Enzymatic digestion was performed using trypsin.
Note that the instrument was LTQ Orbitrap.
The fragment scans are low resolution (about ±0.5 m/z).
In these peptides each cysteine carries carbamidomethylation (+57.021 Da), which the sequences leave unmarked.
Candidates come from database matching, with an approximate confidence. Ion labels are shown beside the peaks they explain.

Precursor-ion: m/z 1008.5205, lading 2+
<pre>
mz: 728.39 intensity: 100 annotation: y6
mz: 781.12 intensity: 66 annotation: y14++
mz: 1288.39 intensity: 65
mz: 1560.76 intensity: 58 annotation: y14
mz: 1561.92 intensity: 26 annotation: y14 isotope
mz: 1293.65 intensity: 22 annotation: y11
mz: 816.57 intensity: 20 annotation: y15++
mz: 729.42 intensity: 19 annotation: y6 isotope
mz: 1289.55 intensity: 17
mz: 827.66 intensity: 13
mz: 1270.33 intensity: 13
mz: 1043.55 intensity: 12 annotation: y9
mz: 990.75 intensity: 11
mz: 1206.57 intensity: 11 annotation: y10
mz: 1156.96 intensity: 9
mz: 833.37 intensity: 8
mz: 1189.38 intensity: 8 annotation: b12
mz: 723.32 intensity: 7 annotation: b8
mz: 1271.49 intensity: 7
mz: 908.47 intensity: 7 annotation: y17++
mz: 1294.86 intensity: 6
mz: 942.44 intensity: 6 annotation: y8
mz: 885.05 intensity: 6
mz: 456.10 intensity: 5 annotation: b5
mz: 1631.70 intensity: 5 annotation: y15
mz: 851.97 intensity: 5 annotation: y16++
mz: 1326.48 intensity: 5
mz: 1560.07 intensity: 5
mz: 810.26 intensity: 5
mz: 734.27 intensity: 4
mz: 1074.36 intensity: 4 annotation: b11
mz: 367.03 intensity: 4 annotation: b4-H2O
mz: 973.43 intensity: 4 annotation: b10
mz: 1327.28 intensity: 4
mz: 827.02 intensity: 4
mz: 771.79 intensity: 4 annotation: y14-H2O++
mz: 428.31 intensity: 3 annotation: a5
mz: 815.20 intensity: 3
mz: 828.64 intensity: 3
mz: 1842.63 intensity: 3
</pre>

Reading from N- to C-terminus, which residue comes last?
Residue: arginine (R).

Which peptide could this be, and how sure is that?
1) EALAAPGLSYTDVPNTQIR (99%)

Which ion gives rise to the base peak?
The m/z 728.39 peak is y6, meaning the last 6 residues (PNTQIR), charge 1+.

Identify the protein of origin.
Acetyltransferase component of pyruvate dehydrogenase complex (Os02g0105200, B9F1Q4), residues 309 to 327.

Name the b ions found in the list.
b5, b8, b10, b11 and b12.

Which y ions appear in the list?
y6, y8, y9, y10, y11, y14, y15, y16 and y17.